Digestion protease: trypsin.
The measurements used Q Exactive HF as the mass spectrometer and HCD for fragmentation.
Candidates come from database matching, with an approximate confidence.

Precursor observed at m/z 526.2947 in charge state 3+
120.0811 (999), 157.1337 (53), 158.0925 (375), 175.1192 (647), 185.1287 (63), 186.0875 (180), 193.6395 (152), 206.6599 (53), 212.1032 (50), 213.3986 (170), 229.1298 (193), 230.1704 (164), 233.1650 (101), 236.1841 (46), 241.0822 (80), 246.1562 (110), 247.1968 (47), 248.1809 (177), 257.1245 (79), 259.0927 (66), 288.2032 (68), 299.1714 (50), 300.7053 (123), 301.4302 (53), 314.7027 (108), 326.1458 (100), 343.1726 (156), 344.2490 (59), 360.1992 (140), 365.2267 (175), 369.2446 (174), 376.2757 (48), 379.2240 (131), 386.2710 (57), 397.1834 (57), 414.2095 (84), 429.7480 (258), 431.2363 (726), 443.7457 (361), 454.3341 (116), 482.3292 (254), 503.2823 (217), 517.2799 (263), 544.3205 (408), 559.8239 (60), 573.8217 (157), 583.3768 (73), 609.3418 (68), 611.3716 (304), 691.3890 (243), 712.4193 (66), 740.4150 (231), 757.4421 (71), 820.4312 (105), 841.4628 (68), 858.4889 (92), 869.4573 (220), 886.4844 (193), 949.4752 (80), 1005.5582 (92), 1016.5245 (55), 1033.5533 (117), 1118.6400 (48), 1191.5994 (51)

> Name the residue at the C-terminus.
R, arginine.

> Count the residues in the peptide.
Peptide length = 11 residues.

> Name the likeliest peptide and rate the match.
[TMT6plex]-RLEEEFLANAR (confidence 99%)

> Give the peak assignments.
immonium F: 120.0811
internal LA-CO: 157.1337
y1-NH3: 158.0925
y1: 175.1192
internal LA: 185.1287
internal AN: 186.0875
b1++: 193.6395
y2-NH3: 229.1298
tag ion: 230.1704
internal EE-H2O: 241.0822
y2: 246.1562
internal ANA: 257.1245
internal EE: 259.0927
internal LAN: 299.1714
b3++: 314.7027
y3-NH3: 343.1726
y3: 360.1992
b4++: 379.2240
b1: 386.2710
y4-NH3: 414.2095
y4: 431.2363
b5++: 443.7457
b2-NH3: 482.3292
b6++: 517.2799
y5: 544.3205
b7++: 573.8217
b8++: 609.3418
b3-NH3: 611.3716
y6: 691.3890
b4-NH3: 740.4150
b4: 757.4421
y7: 820.4312
a5: 858.4889
b5-NH3: 869.4573
b5: 886.4844
y8: 949.4752
a6: 1005.5582
b6-NH3: 1016.5245
b6: 1033.5533
y10: 1191.5994